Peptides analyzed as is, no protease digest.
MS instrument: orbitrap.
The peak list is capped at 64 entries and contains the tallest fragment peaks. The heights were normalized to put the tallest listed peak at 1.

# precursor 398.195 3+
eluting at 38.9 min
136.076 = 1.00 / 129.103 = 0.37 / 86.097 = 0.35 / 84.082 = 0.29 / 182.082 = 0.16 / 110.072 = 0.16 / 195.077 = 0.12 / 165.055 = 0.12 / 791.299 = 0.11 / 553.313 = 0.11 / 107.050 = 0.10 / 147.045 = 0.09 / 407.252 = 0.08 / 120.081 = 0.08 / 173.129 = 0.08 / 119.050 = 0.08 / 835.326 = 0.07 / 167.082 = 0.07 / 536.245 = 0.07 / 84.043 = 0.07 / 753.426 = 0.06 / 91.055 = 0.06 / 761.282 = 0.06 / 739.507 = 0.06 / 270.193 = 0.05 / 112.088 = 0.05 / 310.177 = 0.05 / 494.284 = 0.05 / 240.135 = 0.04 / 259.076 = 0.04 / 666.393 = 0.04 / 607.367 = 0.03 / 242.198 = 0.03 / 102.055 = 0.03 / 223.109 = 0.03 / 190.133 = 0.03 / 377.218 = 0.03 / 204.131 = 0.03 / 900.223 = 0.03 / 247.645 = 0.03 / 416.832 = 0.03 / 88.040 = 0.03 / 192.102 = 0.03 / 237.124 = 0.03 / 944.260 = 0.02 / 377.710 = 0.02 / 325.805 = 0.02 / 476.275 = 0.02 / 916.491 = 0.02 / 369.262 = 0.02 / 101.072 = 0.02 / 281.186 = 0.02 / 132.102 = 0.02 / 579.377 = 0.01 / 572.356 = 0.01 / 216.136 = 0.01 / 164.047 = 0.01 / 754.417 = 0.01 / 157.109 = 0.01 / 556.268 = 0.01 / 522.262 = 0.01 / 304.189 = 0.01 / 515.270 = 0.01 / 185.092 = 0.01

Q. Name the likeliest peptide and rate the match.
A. EM(+15.99)YSISRKY, probability 99%

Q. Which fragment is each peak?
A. 182.082: y1, 310.177: y2, 553.313: y4, 666.393: y5, 753.426: y6, 377.218: y6^2+, 916.491: y7, 259.076: b2-H2O, 102.055: a1, 84.082: K-NH3 immonium, 86.097: L/I immonium, 112.088: R-NH3 immonium, 136.076: Y immonium

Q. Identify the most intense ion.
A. m/z 136.076 is labelled Y immonium, which refers to the immonium ion of tyrosine.

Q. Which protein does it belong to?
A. Small integral membrane protein 19 (SMIM19, Q96E16), residues 82 to 90.